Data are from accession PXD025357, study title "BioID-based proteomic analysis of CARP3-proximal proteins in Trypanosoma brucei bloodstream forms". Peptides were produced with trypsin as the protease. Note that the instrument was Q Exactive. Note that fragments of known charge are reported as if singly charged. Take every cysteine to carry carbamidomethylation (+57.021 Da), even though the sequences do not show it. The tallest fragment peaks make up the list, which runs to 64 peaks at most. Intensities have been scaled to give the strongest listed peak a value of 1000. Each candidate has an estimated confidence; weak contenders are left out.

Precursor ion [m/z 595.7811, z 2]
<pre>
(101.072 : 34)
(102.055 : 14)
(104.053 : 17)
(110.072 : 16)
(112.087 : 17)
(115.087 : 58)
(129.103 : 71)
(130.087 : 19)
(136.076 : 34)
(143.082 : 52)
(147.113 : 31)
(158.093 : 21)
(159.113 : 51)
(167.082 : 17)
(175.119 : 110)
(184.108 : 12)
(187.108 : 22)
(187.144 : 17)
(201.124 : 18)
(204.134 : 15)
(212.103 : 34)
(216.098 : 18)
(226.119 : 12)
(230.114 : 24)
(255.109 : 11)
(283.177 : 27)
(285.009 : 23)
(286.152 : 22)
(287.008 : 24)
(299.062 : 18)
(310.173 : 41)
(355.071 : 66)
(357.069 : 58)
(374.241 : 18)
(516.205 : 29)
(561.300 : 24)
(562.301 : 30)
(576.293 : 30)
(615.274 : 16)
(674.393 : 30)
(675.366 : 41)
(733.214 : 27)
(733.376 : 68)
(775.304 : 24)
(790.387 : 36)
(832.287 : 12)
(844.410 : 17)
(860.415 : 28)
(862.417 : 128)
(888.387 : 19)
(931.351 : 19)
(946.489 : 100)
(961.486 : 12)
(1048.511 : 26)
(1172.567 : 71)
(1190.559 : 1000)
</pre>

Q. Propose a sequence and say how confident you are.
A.
1) [Acetyl]-SDRDVCIQR (0.99)

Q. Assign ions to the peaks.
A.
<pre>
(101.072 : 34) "immonium Q"
(102.055 : 14) "a1"
(104.053 : 17) "unknown"
(110.072 : 16) "unknown"
(112.087 : 17) "immonium R-NH3"
(115.087 : 58) "unknown"
(129.103 : 71) "unknown"
(130.087 : 19) "unknown"
(136.076 : 34) "unknown"
(143.082 : 52) "unknown"
(147.113 : 31) "unknown"
(158.093 : 21) "y1-NH3"
(159.113 : 51) "unknown"
(167.082 : 17) "unknown"
(175.119 : 110) "y1"
(184.108 : 12) "unknown"
(187.108 : 22) "unknown"
(187.144 : 17) "unknown"
(201.124 : 18) "unknown"
(204.134 : 15) "unknown"
(212.103 : 34) "unknown"
(216.098 : 18) "unknown"
(226.119 : 12) "unknown"
(230.114 : 24) "unknown"
(255.109 : 11) "unknown"
(283.177 : 27) "unknown"
(285.009 : 23) "unknown"
(286.152 : 22) "y2-NH3"
(287.008 : 24) "unknown"
(299.062 : 18) "unknown"
(310.173 : 41) "unknown"
(355.071 : 66) "unknown"
(357.069 : 58) "unknown"
(374.241 : 18) "unknown"
(516.205 : 29) "b4"
(561.300 : 24) "unknown"
(562.301 : 30) "unknown"
(576.293 : 30) "y4"
(615.274 : 16) "b5"
(674.393 : 30) "unknown"
(675.366 : 41) "y5"
(733.214 : 27) "unknown"
(733.376 : 68) "unknown"
(775.304 : 24) "b6"
(790.387 : 36) "y6"
(832.287 : 12) "unknown"
(844.410 : 17) "unknown"
(860.415 : 28) "unknown"
(862.417 : 128) "unknown"
(888.387 : 19) "b7"
(931.351 : 19) "unknown"
(946.489 : 100) "y7"
(961.486 : 12) "unknown"
(1048.511 : 26) "unknown"
(1172.567 : 71) "unknown"
(1190.559 : 1000) "p"
</pre>

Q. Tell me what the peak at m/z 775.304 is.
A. The identity of the m/z 775.304 peak is b6: the first 6 residues (SDRDVC), charge 1+.

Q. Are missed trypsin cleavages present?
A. Cleavage was missed after R3, for a total of 1.